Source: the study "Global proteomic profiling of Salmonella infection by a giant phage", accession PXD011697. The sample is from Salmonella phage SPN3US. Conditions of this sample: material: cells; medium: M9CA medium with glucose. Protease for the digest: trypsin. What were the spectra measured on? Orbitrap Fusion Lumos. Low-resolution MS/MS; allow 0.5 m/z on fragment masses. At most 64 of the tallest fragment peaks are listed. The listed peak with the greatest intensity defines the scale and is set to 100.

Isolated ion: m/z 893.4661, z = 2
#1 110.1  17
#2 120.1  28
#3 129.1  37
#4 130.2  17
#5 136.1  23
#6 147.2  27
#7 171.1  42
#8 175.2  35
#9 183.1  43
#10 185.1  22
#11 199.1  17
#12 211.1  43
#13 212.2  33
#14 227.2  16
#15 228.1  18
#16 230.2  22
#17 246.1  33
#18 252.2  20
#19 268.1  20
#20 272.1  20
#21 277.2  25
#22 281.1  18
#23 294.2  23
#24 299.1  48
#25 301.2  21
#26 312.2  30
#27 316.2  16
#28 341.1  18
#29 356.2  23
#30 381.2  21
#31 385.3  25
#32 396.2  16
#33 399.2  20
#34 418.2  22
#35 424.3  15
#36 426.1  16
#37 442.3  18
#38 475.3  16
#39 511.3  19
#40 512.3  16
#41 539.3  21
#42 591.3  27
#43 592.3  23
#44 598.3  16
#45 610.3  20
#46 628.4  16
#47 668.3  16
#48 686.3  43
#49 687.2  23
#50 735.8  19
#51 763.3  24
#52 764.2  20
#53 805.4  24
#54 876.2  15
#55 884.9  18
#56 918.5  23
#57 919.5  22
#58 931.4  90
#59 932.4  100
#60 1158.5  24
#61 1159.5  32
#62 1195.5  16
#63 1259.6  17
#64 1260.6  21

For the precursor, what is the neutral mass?
Evaluating 2 × (m/z − 1.00728) gives 1784.918 Da.

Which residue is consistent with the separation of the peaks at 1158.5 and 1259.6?
The peaks are 101.1 apart, matching threonine (T) with residue mass 101.0.

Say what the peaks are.
147.2 y1 +K
246.1 y2 +V
591.3 y5 +TED
763.3 y7 +TA
931.4 y9 +PA
1158.5 y12 +GGL
1259.6 y13 +T
129.1 b2 +GA
230.2 b3 +T
628.4 b7
1195.5 b14
228.1 y2-H2O
299.1 b4-H2O
396.2 b5-H2O
610.3 b7-H2O

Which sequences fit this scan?
GATSPLTGGLPATATEDVK (high)